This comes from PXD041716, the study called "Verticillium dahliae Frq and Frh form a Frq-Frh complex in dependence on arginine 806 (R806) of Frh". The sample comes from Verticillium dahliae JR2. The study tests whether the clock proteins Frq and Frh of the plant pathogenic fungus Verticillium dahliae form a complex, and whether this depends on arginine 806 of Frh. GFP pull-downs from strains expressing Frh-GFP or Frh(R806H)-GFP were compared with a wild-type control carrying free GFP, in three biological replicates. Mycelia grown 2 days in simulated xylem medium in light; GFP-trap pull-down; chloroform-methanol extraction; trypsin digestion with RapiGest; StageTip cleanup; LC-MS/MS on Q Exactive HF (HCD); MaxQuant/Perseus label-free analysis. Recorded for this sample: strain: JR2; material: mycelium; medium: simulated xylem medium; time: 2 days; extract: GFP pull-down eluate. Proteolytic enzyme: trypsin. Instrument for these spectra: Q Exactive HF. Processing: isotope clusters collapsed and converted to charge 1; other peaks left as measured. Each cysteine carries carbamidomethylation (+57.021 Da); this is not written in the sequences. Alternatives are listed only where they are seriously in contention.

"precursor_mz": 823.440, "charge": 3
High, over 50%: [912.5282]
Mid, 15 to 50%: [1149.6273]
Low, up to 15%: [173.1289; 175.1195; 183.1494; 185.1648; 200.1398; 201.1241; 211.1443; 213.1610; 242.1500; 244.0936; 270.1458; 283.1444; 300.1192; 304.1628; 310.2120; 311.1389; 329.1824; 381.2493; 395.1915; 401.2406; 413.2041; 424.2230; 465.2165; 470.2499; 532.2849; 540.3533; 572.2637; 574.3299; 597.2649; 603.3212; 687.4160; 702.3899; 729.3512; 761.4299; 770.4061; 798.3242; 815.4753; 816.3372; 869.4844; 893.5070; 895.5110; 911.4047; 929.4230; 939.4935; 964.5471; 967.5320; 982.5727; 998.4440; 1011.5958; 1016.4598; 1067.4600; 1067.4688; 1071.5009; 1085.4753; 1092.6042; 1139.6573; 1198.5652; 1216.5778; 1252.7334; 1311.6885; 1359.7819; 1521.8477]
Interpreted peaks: 175.1195 -> y1, 532.2849 -> y5, 603.3212 -> y6, 702.3899 -> y7, 815.4753 -> y8, 912.5282 -> y9, 1011.5958 -> y10, 1139.6573 -> y11, 1252.7334 -> y12, 201.1241 -> b2, 329.1824 -> b3, 572.2637 -> b5, 816.3372 -> b7, 929.4230 -> b8, 1016.4598 -> b9, 1216.5778 -> b11, 798.3242 -> b7-H2O, 911.4047 -> b8-H2O, 998.4440 -> b9-H2O, 1085.4753 -> b10-H2O, 1198.5652 -> b11-H2O, 173.1289 -> a2, 183.1494 -> internal-PL-CO, 185.1648 -> internal-LV-CO, 211.1443 -> internal-PL, 213.1610 -> internal-LV, 242.1500 -> internal-IQ, 244.0936 -> internal-QD, 310.2120 -> internal-VPL, 381.2493 -> internal-PLVA, 401.2406 -> internal-LSSL
Peptide: SIQDQDELSSLLQVPLVAGSVNR
Assignment confidence: confident, 99%
Elemental formula: C105H178N30O38 | Calculated monoisotopic mass: 2467.2918 Da | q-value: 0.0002 | Protein match: Eukaryotic translation initiation factor 6 (TIF6, A0A2J8C5M1) | Organism: Verticillium dahliae | Measured neutral mass: 2467.298 Da | Termini: one end was not made by the enzyme